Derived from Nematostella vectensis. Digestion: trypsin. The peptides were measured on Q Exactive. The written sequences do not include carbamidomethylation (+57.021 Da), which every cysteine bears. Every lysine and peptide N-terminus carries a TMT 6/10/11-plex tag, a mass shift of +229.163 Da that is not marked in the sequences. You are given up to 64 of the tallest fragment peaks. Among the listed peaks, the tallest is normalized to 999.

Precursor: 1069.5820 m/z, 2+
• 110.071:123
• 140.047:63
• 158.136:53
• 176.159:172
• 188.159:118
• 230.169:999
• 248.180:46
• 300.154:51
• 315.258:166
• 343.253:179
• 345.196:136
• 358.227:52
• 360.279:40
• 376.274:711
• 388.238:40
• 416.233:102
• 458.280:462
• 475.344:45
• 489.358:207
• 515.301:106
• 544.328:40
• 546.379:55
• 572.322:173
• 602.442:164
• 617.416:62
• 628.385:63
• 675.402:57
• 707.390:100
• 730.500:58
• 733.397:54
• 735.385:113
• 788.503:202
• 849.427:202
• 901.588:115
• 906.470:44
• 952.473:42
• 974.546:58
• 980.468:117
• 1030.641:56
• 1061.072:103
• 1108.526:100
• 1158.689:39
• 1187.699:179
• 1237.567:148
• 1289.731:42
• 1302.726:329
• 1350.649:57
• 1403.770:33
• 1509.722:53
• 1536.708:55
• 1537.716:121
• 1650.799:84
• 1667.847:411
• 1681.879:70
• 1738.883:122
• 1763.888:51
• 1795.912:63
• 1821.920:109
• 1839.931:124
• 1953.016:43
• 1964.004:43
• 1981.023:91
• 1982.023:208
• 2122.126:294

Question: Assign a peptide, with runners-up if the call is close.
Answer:
  IDNYNMQELGELIK: 99%

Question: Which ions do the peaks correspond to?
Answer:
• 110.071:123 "unknown"
• 140.047:63 "unknown"
• 158.136:53 "unknown"
• 176.159:172 "unknown"
• 188.159:118 "unknown"
• 230.169:999 "whole tag"
• 248.180:46 "unknown"
• 300.154:51 "internal ELG"
• 315.258:166 "a1"
• 343.253:179 "b1"
• 345.196:136 "unknown"
• 358.227:52 "unknown"
• 360.279:40 "unknown"
• 376.274:711 "y1"
• 388.238:40 "unknown"
• 416.233:102 "unknown"
• 458.280:462 "b2"
• 475.344:45 "unknown"
• 489.358:207 "y2"
• 515.301:106 "unknown"
• 544.328:40 "a3"
• 546.379:55 "unknown"
• 572.322:173 "b3"
• 602.442:164 "y3"
• 617.416:62 "unknown"
• 628.385:63 "unknown"
• 675.402:57 "unknown"
• 707.390:100 "a4"
• 730.500:58 "unknown"
• 733.397:54 "unknown"
• 735.385:113 "b4"
• 788.503:202 "y5"
• 849.427:202 "b5"
• 901.588:115 "y6"
• 906.470:44 "unknown"
• 952.473:42 "a6"
• 974.546:58 "unknown"
• 980.468:117 "b6"
• 1030.641:56 "unknown"
• 1061.072:103 "p-NH3²⁺"
• 1108.526:100 "b7"
• 1158.689:39 "y8"
• 1187.699:179 "unknown"
• 1237.567:148 "b8"
• 1289.731:42 "y9"
• 1302.726:329 "unknown"
• 1350.649:57 "b9"
• 1403.770:33 "y10"
• 1509.722:53 "unknown"
• 1536.708:55 "b11"
• 1537.716:121 "unknown"
• 1650.799:84 "unknown"
• 1667.847:411 "unknown"
• 1681.879:70 "unknown"
• 1738.883:122 "unknown"
• 1763.888:51 "unknown"
• 1795.912:63 "y13"
• 1821.920:109 "unknown"
• 1839.931:124 "unknown"
• 1953.016:43 "unknown"
• 1964.004:43 "unknown"
• 1981.023:91 "unknown"
• 1982.023:208 "unknown"
• 2122.126:294 "unknown"

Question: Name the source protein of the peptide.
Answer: Glycine--tRNA ligase (NEMVEDRAFT_v1g162025, A7RRU7), residues 192 to 205.

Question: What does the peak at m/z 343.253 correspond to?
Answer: Peak m/z 343.253 -> b1: the first residue (I), charge 1+.

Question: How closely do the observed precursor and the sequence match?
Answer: Error in ppm: 0.0 (calculated m/z 1069.5820).

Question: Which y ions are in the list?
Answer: y1, y2, y3, y5, y6, y8, y9, y10 and y13.